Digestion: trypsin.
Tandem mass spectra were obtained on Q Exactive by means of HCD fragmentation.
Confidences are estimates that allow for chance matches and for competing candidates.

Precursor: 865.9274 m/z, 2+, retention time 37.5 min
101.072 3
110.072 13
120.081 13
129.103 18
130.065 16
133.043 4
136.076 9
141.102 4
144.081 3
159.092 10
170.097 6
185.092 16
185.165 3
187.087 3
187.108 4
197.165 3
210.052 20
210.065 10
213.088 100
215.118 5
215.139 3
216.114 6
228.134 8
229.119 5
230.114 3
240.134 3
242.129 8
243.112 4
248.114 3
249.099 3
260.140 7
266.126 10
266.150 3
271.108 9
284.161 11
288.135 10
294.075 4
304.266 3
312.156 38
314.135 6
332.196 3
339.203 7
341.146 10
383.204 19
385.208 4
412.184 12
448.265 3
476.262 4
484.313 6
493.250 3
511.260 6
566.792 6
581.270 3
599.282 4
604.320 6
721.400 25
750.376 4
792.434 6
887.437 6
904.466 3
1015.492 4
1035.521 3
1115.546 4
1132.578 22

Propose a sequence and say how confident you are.
WTPDVPDQAPIQHQV (99%)

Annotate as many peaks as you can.
101.072,Q immonium
110.072,H immonium
159.092,W immonium
228.134,y2-H2O
229.119,y2-NH3
260.140,a2
288.135,b2
312.156,int PDV
314.135,int TPD
339.203,int PIQ
341.146,int PDQ
383.204,y3
412.184,int PDQA
476.262,int PIQH
493.250,y4-H2O
511.260,y4
566.792,y10++
581.270,b5-H2O
599.282,b5
604.320,int PIQHQ
721.400,y6
792.434,y7
1035.521,y9
1115.546,y10-NH3
1132.578,y10

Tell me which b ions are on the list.
b2 and b5.

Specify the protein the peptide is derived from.
isocitrate dehydrogenase (NADP(+)) (A0A1I8GJW8), residues 261 to 275 (other genes whose proteins hold it: 7).